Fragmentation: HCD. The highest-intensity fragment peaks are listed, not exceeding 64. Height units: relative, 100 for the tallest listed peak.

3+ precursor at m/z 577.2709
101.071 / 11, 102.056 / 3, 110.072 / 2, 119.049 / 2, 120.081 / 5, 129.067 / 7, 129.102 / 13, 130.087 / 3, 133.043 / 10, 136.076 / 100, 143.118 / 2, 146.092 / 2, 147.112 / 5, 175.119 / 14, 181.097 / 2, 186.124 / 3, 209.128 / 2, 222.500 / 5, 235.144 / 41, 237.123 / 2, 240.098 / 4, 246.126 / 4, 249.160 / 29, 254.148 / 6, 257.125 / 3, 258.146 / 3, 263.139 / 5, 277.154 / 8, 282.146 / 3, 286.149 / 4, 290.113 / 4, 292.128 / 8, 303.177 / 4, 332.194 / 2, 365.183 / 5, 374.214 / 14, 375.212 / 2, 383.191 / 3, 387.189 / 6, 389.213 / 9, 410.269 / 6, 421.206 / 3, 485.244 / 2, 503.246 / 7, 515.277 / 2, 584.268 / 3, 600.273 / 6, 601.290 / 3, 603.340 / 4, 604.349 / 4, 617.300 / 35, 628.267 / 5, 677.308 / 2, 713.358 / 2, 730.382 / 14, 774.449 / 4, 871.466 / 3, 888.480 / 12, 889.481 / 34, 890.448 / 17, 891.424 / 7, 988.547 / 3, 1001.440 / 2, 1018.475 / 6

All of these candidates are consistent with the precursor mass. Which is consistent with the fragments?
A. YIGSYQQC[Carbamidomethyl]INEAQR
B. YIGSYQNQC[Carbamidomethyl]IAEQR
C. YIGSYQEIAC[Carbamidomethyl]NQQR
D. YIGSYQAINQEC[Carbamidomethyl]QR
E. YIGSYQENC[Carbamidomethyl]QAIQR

A, that is, YIGSYQQC[Carbamidomethyl]INEAQR.

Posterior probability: 99%
Annotation: 101.071 (immonium Q), 102.056 (immonium E), 133.043 (immonium C(cam)), 136.076 (immonium Y), 175.119 (y1), 249.160 (a2), 257.125 (int QQ), 258.146 (int IGS), 277.154 (b2), 286.149 (y2-NH3), 292.128 (int YQ), 303.177 (y2), 374.214 (y3), 421.206 (b4), 485.244 (y4-H2O), 584.268 (b5), 600.273 (y5-NH3), 617.300 (y5), 713.358 (y6-NH3), 730.382 (y6), 1001.440 (y8-NH3), 1018.475 (y8)